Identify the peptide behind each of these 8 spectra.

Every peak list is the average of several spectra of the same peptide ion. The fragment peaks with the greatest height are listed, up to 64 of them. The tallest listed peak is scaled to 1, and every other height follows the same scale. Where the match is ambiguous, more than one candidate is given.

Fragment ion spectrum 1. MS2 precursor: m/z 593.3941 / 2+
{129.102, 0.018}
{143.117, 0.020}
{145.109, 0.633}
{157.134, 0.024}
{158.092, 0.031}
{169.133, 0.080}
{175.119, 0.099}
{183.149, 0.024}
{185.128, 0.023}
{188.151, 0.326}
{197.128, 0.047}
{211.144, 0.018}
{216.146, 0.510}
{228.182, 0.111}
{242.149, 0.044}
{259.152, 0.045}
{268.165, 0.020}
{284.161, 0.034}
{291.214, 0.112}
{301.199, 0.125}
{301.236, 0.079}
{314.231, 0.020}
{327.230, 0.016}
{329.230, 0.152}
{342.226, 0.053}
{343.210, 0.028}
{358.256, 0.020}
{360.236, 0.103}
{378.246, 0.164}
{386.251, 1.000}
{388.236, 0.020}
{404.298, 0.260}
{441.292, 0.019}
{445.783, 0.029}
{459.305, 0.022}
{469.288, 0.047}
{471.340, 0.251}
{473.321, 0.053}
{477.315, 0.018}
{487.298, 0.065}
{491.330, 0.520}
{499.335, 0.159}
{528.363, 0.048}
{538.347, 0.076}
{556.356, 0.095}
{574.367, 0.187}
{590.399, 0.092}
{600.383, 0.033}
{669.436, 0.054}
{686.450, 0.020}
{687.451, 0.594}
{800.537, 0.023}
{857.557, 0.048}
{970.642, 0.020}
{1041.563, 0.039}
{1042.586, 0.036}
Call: [+144.1021]-ALGLPVSK[+144.1021]L
Posterior probability: 0.99
Other contenders: none
PTMs: an iTRAQ 4-plex tag on the N-terminus and an iTRAQ 4-plex tag on K8
Annotation: 386.251 = b3, 145.109 = tag ion, 687.451 = y5, 491.330 = y3, 216.146 = b1, 188.151 = a1, 404.298 = y2, 471.340 = a4, 499.335 = b4, 329.230 = b2, 360.236 = int. SK[+144.1021], 556.356 = int. PVSK[+144.1021], 590.399 = y4, 169.133 = int. PV-CO, 301.236 = a2, 669.436 = y5-H2O, 342.226 = int. SK[+144.1021]-H2O, 473.321 = y3-H2O, 857.557 = y7, 197.128 = int. PV, 284.161 = int. PVS, 183.149 = int. LP-CO, 800.537 = y6, 459.305 = int. VSK[+144.1021], 358.256 = a3, 970.642 = y8, 268.165 = int. GLP, 441.292 = int. VSK[+144.1021]-H2O, 477.315 = y8-NH3(2+), 211.144 = int. LP

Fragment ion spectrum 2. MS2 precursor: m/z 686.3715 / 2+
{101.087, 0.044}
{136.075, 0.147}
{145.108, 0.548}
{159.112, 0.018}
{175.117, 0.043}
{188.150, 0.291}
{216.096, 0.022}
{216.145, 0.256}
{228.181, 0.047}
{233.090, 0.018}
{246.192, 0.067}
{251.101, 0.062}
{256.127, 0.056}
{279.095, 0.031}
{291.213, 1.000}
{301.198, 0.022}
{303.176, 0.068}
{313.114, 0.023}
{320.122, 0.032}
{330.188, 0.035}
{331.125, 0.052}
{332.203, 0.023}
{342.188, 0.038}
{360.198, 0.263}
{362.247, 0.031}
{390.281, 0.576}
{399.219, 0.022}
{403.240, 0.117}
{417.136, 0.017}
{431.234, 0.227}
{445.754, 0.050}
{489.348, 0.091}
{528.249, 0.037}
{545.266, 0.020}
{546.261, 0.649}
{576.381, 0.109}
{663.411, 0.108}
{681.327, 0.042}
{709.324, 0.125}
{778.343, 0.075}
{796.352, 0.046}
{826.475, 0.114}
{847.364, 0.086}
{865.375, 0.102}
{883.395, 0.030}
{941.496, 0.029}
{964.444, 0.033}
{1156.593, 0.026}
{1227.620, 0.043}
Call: [+144.1021]-ASGADYSSVVK[+144.1021]
Posterior probability: 0.99
Other contenders: none
PTMs: an iTRAQ 4-plex tag on the N-terminus and an iTRAQ 4-plex tag on K11
Annotation: 291.213 = y1, 546.261 = b5, 390.281 = y2, 145.108 = tag ion, 188.150 = a1, 360.198 = b3, 216.145 = b1, 431.234 = b4, 136.075 = immonium Y, 709.324 = b6, 403.240 = a4, 826.475 = y6, 576.381 = y4, 663.411 = y5, 865.375 = b8-H2O, 489.348 = y3, 778.343 = b7-H2O, 303.176 = b2, 251.101 = int. YS, 331.125 = int. SGAD, 796.352 = b7, 681.327 = a6, 342.188 = b3-H2O, 528.249 = b5-H2O, 964.444 = b9-H2O, 279.095 = int. DY, 883.395 = b8, 941.496 = y7, 1156.593 = y10, 216.096 = int. SGA, 233.090 = int. YS-H2O

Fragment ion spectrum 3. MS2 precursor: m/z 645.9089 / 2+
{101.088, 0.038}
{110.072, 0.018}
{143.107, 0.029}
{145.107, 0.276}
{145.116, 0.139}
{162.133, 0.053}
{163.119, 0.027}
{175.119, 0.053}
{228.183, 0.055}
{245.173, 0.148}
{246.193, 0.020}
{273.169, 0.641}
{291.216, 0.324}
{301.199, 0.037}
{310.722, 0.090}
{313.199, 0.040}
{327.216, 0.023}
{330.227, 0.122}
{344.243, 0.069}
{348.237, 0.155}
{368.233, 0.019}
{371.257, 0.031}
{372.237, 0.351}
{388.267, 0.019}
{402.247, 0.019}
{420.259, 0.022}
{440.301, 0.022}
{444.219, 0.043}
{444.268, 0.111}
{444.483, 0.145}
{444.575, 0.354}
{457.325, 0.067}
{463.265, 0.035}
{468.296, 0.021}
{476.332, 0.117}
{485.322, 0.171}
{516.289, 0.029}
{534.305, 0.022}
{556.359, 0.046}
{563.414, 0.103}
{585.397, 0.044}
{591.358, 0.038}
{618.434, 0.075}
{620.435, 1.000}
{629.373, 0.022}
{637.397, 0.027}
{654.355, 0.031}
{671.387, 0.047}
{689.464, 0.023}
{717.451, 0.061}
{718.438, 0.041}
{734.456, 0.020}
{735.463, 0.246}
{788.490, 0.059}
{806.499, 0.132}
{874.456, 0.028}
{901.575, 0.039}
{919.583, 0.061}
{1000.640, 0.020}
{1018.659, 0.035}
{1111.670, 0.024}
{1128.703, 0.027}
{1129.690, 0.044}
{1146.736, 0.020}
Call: [+144.1021]-QVLAN[+0.9840]GK[+144.1021]K[+144.1021]
Posterior probability: 0.99
Other contenders: none
PTMs: an iTRAQ 4-plex tag on the N-terminus, deamidation on N5, an iTRAQ 4-plex tag on K7 and an iTRAQ 4-plex tag on K8
Annotation: 620.435 = y3, 273.169 = b1, 372.237 = b2, 291.216 = y1, 145.107 = tag ion, 735.463 = y4, 485.322 = b3, 245.173 = a1, 806.499 = y5, 330.227 = int. GK[+144.1021], 563.414 = y2, 344.243 = a2, 457.325 = a3, 717.451 = y4-H2O, 919.583 = y6, 671.387 = b5, 556.359 = b4, 718.438 = y4-NH3, 1018.659 = y7, 654.355 = b5-NH3, 516.289 = int. AN[+0.9840]GK[+144.1021], 637.397 = prec-NH3(2+), 468.296 = b3-NH3, 368.233 = y4(2+)

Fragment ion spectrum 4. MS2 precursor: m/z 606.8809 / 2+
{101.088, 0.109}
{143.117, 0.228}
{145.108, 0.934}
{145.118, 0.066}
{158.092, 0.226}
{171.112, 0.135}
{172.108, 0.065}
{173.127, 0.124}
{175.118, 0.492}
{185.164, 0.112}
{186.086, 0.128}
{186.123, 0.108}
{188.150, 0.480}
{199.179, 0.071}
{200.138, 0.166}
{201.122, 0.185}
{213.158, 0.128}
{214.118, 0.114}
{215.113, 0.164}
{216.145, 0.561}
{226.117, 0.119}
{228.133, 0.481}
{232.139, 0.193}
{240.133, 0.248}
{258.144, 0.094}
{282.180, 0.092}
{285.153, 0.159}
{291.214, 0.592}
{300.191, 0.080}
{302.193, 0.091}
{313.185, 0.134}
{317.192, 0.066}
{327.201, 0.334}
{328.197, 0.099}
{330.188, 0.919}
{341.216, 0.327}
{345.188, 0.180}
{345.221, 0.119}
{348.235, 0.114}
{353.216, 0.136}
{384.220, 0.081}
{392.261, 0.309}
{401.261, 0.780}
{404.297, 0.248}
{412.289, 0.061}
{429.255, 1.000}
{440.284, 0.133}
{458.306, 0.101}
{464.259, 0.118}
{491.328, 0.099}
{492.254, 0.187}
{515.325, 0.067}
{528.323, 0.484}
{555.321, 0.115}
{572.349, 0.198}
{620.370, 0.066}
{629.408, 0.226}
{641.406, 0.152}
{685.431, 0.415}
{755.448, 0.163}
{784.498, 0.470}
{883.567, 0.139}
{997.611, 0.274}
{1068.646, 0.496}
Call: [+144.1021]-ANVVINLIGR
Posterior probability: 0.99
Other contenders: none
PTMs: an iTRAQ 4-plex tag on the N-terminus
Annotation: 429.255 = b3, 145.108 = tag ion, 330.188 = b2, 401.261 = a3, 216.145 = b1, 175.118 = y1, 528.323 = b4, 228.133 = int. IN, 188.150 = a1, 784.498 = y7, 685.431 = y6, 327.201 = int. VIN, 341.216 = int. INL, 997.611 = y9, 143.117 = int. IG-CO, 158.092 = y1-NH3, 572.349 = y5, 232.139 = y2, 200.138 = int. IN-CO, 215.113 = y2-NH3, 755.448 = b6, 641.406 = b5, 883.567 = y8, 171.112 = int. IG, 313.185 = int. NVV, 440.284 = int. VINL, 213.158 = int. VI, 345.221 = y3, 555.321 = y5-NH3, 214.118 = int. NV, 185.164 = int. VI-CO, 186.123 = int. NV-CO, 458.306 = y4, 328.197 = y3-NH3, 302.193 = a2

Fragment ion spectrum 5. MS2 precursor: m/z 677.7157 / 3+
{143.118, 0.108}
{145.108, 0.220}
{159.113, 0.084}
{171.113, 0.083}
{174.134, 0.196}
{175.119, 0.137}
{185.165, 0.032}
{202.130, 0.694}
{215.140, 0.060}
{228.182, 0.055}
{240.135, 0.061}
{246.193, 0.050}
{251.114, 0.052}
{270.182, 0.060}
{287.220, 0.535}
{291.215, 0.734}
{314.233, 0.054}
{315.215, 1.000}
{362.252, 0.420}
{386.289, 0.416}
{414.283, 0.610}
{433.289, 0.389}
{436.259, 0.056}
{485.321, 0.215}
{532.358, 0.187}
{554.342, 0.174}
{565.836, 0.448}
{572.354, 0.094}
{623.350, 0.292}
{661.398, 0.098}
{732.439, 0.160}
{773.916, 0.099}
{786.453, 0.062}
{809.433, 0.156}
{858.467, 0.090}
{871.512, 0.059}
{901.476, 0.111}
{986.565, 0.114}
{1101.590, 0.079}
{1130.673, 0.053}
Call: [+144.1021]-GLVASVDDLERAEVAAK[+144.1021]
Posterior probability: 0.99
Other contenders: none
PTMs: an iTRAQ 4-plex tag on the N-terminus and an iTRAQ 4-plex tag on K17
Annotation: 315.215 = b2, 291.215 = y1, 202.130 = b1, 414.283 = b3, 287.220 = a2, 565.836 = y9(2+), 362.252 = y2, 386.289 = a3, 433.289 = y3, 623.350 = y10(2+), 145.108 = tag ion, 485.321 = b4, 174.134 = a1, 532.358 = y4, 554.342 = b5-H2O, 732.439 = y6, 809.433 = y14(2+), 901.476 = b8, 143.118 = int. VA-CO, 773.916 = y13(2+), 661.398 = y5, 572.354 = b5, 171.113 = int. VA, 786.453 = b7, 871.512 = y7-NH3, 436.259 = y7-NH3(2+), 1130.673 = y9

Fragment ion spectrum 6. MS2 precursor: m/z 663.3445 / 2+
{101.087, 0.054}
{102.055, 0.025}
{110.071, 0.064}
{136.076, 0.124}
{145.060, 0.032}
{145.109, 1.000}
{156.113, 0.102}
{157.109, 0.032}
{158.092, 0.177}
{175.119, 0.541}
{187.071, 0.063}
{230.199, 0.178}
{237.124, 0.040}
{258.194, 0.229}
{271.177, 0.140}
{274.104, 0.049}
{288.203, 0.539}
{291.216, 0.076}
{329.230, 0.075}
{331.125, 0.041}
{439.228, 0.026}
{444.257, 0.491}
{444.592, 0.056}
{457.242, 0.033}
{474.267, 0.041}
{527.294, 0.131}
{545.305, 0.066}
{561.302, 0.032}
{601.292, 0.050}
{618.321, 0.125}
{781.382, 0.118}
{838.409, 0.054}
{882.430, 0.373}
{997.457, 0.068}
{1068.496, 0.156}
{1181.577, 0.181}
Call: [+144.1021]-LADTYGSGELR
Posterior probability: 0.99
Other contenders: none
PTMs: an iTRAQ 4-plex tag on the N-terminus
Annotation: 145.109 = tag ion, 175.119 = y1, 288.203 = y2, 444.257 = b3, 882.430 = y8, 258.194 = b1, 230.199 = a1, 158.092 = y1-NH3, 1068.496 = y10, 271.177 = y2-NH3, 527.294 = b4-H2O, 618.321 = y6, 136.076 = immonium Y, 781.382 = y7, 329.230 = b2, 997.457 = y9, 545.305 = b4, 187.071 = int. AD, 601.292 = y6-NH3, 274.104 = int. SGE, 474.267 = y4, 331.125 = int. GSGE, 457.242 = y4-NH3, 561.302 = y5, 145.060 = int. GS, 157.109 = y1-H2O, 102.055 = immonium E

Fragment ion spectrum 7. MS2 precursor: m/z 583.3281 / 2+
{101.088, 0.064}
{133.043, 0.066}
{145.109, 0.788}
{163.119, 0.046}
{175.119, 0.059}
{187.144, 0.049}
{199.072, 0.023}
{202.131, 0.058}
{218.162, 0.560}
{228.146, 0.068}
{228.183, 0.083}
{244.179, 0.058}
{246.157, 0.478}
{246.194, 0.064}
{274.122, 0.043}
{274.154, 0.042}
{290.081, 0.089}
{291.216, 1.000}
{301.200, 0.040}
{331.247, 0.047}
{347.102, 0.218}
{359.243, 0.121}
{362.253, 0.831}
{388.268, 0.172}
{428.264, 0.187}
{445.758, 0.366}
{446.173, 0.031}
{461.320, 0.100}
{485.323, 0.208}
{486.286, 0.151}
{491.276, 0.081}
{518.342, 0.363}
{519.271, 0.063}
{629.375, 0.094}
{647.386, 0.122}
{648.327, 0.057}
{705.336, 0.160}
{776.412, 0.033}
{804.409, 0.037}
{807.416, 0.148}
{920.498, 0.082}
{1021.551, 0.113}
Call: [+144.1021]-TLC[+57.0215]EGVAK[+144.1021]
Posterior probability: 0.99
Other contenders: none
PTMs: an iTRAQ 4-plex tag on the N-terminus, carbamidomethylation on C3 and an iTRAQ 4-plex tag on K8
Annotation: 291.216 = y1, 362.253 = y2, 145.109 = tag ion, 218.162 = a1, 246.157 = b1, 518.342 = y4, 347.102 = int. C[+57.0215]EG, 705.336 = b5, 807.416 = y6, 647.386 = y5, 359.243 = b2, 461.320 = y3, 629.375 = y5-H2O, 290.081 = int. C[+57.0215]E, 920.498 = y7, 491.276 = a3, 133.043 = immonium C(cam), 519.271 = b3, 331.247 = a2, 274.122 = int. LC[+57.0215], 804.409 = b6, 776.412 = a6, 446.173 = int. C[+57.0215]EGV

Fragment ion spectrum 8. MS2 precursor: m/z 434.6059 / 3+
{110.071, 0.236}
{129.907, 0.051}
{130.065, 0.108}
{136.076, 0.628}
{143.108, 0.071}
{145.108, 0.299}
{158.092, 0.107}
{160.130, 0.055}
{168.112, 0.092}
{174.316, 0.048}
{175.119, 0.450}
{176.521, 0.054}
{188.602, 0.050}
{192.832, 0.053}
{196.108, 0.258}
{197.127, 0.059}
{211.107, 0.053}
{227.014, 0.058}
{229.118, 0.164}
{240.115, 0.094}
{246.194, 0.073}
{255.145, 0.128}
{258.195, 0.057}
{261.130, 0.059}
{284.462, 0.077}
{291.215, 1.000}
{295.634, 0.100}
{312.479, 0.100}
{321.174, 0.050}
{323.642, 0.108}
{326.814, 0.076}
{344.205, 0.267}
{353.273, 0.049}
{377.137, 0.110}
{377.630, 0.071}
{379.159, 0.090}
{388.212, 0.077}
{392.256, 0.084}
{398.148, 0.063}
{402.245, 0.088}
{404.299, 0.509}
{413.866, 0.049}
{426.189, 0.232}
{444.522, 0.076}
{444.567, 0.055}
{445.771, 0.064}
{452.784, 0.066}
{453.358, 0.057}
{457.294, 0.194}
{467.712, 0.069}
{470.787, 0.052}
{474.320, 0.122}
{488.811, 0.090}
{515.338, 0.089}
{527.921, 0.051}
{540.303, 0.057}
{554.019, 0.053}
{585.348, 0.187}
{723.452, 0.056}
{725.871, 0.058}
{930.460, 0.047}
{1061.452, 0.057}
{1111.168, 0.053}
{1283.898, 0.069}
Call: [+144.1021]-AQLQLAEIK[+144.1021]
Posterior probability: 0.99
Other contenders: none
PTMs: an iTRAQ 4-plex tag on the N-terminus and an iTRAQ 4-plex tag on K9
Annotation: 291.215 = y1, 404.299 = y2, 145.108 = tag ion, 344.205 = b2, 457.294 = b3, 585.348 = b4, 515.338 = y3-H2O

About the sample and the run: The specimen is from Arabidopsis thaliana. Fragmentation type: HCD.